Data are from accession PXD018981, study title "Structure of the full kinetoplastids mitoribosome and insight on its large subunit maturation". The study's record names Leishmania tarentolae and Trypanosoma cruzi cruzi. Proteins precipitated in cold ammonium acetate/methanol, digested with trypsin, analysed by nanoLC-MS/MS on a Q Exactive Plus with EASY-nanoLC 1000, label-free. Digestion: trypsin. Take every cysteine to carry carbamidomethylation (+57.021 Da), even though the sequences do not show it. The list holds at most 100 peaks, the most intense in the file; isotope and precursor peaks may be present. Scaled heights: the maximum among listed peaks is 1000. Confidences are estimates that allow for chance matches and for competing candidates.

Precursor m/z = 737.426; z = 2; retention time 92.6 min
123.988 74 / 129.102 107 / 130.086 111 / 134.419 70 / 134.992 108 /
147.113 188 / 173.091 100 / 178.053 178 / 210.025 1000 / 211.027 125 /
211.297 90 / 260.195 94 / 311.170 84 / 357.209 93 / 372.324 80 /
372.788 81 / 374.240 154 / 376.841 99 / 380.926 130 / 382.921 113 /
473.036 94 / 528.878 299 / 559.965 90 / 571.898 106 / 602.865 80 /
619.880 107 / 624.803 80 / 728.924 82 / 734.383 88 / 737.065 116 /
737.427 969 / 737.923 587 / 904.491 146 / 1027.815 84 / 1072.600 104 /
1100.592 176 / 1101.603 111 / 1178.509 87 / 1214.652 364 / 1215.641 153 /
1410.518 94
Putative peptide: TAYLREIGPVNIK [0.99]
Matched intensity: 43%; Cleavages seen: 6 of 12; Observed mass: 1472.837 Da
Matched peaks: 129.102 (y(1)-H2O) | 130.086 (y(1)-NH3) | 147.113 (y(1)) | 173.091 (b(2)) | 260.195 (y(2)) | 311.170 (internal-PVN) | 357.209 (y(3)-NH3) | 374.240 (y(3)) | 734.383 (b(6)) | 737.427 (precursor 2+) | 737.923 (precursor 2+ iso1) | 904.491 (b(8)) | 1214.652 (b(11))